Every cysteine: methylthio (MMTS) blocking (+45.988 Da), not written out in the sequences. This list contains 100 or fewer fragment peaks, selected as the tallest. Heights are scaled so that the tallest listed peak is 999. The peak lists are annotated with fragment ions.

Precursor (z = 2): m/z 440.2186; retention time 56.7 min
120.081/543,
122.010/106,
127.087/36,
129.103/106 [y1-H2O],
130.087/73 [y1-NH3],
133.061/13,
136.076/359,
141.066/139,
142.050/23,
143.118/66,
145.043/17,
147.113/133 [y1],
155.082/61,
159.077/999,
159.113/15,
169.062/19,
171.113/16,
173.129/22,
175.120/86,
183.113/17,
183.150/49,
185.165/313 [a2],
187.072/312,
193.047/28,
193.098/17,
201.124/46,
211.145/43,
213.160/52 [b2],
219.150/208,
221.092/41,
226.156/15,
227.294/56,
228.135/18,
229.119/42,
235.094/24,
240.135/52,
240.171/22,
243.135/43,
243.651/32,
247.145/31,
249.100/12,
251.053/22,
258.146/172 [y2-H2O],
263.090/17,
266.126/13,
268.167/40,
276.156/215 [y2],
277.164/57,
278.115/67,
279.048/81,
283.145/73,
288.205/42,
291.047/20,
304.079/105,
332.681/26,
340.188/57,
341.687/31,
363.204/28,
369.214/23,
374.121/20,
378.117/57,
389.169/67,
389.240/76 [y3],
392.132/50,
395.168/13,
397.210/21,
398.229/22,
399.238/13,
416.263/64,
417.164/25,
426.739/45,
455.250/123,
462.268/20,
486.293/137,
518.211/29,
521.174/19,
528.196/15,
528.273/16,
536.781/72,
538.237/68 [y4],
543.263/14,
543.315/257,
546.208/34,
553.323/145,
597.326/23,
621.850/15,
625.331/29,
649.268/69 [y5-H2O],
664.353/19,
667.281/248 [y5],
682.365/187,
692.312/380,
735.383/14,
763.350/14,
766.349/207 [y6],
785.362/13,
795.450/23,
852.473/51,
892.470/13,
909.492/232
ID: IVECLEK
Confidence in the match: 99%
Other contenders: none
Mods: only the fixed ones | Chemical formula: C37H66N8O12S2 | Explained intensity: 21% | Bond coverage: 6 of 6 | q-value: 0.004 | Precursor neutral mass: 878.423 Da | Stretches of unproven order: none

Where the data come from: Material from Arabidopsis thaliana was analysed. Conditions of this sample: strain: Col-0; material: seedlings, 7-day-old; extract: streptavidin pull-down of biotinylated proteins, on-bead trypsin digest. Digest: trypsin. Which instrument and fragmentation? Orbitrap Exploris 480 and HCD.